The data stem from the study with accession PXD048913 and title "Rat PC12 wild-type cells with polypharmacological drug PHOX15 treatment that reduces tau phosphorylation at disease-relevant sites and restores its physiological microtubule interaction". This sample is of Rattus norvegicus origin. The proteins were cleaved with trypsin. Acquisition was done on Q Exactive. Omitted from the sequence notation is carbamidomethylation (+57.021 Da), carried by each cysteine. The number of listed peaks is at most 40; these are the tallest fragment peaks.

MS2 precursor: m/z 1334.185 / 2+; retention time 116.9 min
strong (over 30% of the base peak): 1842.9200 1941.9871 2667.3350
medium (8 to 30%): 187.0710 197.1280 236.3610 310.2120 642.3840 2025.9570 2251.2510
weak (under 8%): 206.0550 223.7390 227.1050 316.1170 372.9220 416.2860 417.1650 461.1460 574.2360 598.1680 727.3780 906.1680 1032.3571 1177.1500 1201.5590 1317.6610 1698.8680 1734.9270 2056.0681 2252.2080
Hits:
1) GEETPVIVGSALCALEQRDPELGVK 90%
Calculated monoisotopic mass: 2666.3585 Da | Backbone bonds with an ion: 8 of 24 | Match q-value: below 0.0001 | Stretches of unproven order: G1-E2, P5-I7, G9-S10, A11-D19, P20-E21, L22-K25
Fragment ions: b2 (187.0710) | internal PV (197.1280) | internal PVI (310.2120) | b3 (316.1170) | y4 (416.2860) | b4 (417.1650) | y6 (642.3840) | y15 (1698.8680) | y17 (1842.9200) | y18 (1941.9871) | b19 (2025.9570) | y21 (2251.2510)